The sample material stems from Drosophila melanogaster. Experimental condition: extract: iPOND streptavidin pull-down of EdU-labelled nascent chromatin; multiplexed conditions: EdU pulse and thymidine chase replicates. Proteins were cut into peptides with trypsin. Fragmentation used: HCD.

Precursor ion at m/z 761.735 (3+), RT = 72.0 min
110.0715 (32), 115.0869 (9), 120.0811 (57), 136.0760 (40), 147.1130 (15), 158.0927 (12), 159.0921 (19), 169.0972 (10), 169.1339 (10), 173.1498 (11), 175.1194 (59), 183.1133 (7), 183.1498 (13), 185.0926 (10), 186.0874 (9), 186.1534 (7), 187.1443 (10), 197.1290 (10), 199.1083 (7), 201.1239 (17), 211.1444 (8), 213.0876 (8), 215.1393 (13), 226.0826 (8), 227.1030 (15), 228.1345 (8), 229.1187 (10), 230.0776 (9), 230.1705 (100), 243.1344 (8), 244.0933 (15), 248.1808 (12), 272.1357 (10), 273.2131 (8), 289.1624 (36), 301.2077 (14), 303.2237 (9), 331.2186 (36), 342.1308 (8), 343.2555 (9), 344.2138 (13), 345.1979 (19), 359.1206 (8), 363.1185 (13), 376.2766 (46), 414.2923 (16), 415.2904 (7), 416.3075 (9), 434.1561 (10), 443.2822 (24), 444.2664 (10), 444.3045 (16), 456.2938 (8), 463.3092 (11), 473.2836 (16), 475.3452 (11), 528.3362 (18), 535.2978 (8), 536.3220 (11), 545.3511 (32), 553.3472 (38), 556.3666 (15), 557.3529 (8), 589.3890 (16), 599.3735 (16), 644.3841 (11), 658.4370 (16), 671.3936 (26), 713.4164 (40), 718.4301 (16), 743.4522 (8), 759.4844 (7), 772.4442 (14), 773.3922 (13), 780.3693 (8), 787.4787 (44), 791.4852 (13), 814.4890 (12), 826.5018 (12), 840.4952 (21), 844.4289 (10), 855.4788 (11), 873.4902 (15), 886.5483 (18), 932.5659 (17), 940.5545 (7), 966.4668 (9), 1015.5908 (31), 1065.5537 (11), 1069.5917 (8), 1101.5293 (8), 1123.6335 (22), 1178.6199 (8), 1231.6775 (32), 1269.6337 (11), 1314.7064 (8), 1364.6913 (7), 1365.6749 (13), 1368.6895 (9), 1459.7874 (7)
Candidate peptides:
#1 (+229.16)-ALNANINELEQANADLNAR (fairly confident, 95%)
PTMs: a TMT 6/10/11-plex tag on the N-terminus
Formula: C92[13C]4H160N29[15N]O34
Intensity explained: 21%
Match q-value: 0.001
Protein match: Lamin Dm0 (Lam, P08928)
Location: 324-342
Marked peaks: y1-NH3 at 158.09, y1 at 175.12, intact tag at 230.17, a1 at 273.21, b1 at 301.21, b2 at 414.29, y4 at 473.28, b3 at 528.34, b4 at 599.37, b5 at 713.42, y7 at 773.39, b6 at 826.50, y8 at 844.43, b8 at 1069.59, y10 at 1101.53